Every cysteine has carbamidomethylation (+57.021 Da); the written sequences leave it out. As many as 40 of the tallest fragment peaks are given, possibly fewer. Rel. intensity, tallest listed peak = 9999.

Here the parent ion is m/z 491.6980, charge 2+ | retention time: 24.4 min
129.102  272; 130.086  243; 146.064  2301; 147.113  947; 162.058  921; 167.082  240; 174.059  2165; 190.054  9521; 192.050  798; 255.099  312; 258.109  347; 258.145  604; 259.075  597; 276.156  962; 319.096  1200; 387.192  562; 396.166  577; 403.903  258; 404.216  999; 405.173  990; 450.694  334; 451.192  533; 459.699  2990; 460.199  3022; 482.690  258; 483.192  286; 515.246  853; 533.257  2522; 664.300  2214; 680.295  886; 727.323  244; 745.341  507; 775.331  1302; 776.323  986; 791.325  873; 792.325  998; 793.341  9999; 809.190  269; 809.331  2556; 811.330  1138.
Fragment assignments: y6 at 793.34, b1 at 190.05, p-CH4SO++ 13C at 460.20, p-CH4SO++ at 459.70, y4 at 533.26, y5 at 664.30, y6-H2O at 775.33, b2 at 319.10, y3 at 404.22, y2 at 276.16, y1 at 147.11, a1 at 162.06, y4-H2O at 515.25, y2-H2O at 258.15, y3-NH3 at 387.19, int(EQ) at 258.11, b2-CH4SO at 255.10, p-H2O++ 13C at 483.19, y1-H2O at 129.10, p-H2O++ at 482.69, y1-NH3 at 130.09
What it could be:
#1 (ac)-M(ox)EMEQEK	more likely than not
#2 (ac)-MEM(ox)EQEK	less likely
Source protein: NAD kinase (NADK, O95544)
Precursor neutral mass: 981.381 Da

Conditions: Species sampled: Homo sapiens. The protease here was trypsin. Tandem mass spectra were obtained by HCD.